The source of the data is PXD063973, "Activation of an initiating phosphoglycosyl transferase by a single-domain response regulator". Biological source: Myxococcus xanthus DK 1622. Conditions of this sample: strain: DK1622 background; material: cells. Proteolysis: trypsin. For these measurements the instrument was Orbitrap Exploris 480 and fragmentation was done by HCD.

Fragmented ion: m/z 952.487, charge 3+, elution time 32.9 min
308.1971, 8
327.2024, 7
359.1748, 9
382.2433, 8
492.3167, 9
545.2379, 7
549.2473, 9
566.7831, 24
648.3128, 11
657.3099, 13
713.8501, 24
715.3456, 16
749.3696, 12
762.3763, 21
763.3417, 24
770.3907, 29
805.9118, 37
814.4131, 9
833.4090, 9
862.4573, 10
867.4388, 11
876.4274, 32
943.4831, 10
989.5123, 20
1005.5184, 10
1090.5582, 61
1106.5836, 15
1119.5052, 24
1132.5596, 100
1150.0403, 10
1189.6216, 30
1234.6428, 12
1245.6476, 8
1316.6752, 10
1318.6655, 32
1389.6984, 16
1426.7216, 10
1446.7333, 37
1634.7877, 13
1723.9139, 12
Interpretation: GGDQYVRDDLPPLIAIPTTAGTGSEVGR, 90%
Chemical formula: C123H199N35O43
Calculated mass: 2854.4461 Da
Explained intensity: 49%
Bonds covered: 8 of 27
Protein: Alcohol dehydrogenase, iron-containing (MXAN_5629, Q1D0Q5)
Protein positions: 134-161
Protein's organism: Myxococcus xanthus
Neutral mass: 2854.439 Da
Order not fixed by the main ion series: G1-L10, P17-T19, G21-R28
Matched peaks:
308.20	internal LPP
492.32	internal PPLIA
566.78	y12++
648.31	b12-H2O++
657.31	b12++
713.85	b13++
762.38	y8+
770.39	b14++
805.91	b15++
833.41	y9+
862.46	b16++
1119.51	b10+
1132.56	y12+
1189.62	b24-H2O++
1245.65	y13+
1316.68	y14+
1723.91	b16+